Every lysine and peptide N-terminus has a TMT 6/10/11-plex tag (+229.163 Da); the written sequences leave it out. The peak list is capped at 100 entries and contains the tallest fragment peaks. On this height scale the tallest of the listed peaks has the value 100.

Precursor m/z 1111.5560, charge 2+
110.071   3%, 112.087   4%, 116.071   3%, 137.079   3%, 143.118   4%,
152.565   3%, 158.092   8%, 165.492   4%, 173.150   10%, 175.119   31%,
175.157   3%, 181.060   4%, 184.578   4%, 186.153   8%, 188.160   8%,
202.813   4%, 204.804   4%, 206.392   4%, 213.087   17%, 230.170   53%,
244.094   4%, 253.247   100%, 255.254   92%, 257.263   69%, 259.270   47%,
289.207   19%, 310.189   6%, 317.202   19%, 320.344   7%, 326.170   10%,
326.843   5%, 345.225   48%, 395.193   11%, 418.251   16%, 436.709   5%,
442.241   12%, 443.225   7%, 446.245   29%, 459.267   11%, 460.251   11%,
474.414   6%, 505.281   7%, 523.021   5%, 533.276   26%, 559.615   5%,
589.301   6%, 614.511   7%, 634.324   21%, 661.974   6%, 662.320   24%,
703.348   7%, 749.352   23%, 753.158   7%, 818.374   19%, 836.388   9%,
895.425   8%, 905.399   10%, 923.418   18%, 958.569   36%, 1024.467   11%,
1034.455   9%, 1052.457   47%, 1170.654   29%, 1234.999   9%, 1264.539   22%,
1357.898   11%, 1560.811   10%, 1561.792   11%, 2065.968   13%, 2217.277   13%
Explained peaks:
tag ion: 230.170
y3: 345.225
b8: 1052.457
y9: 958.569
y1: 175.119
b2: 446.245
y11: 1170.654
b3: 533.276
b4: 662.320
b5: 749.352
b10: 1264.539
a4: 634.324
b1: 317.202
b6-H2O: 818.374
a1: 289.207
b7: 923.418
internal PD: 213.087
a2: 418.251
y4-NH3: 442.241
a8: 1024.467
y4: 459.267
b7-H2O: 905.399
internal PDL: 326.170
b6: 836.388
b8-H2O: 1034.455
y1-NH3: 158.092
a7: 895.425
a3: 505.281
imm. R-NH3: 112.087
Putative peptide: SESESSSEPDLSVTVNGLR
Probability correct: 99%
Molecular formula: C88[13C]4H153N24[15N]O38; Protein's organism: Pisum sativum; Order taken from the database: P9-D10, L11-V15, G17-L18

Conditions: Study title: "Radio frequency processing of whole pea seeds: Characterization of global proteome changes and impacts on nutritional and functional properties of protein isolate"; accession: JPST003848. The analysed material came from Lathyrus oleraceus subsp. oleraceus. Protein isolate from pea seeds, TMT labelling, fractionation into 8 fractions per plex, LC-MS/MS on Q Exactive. Experimental condition: material: seed protein isolate. The peptides result from digestion with trypsin. The spectra were recorded on Q Exactive.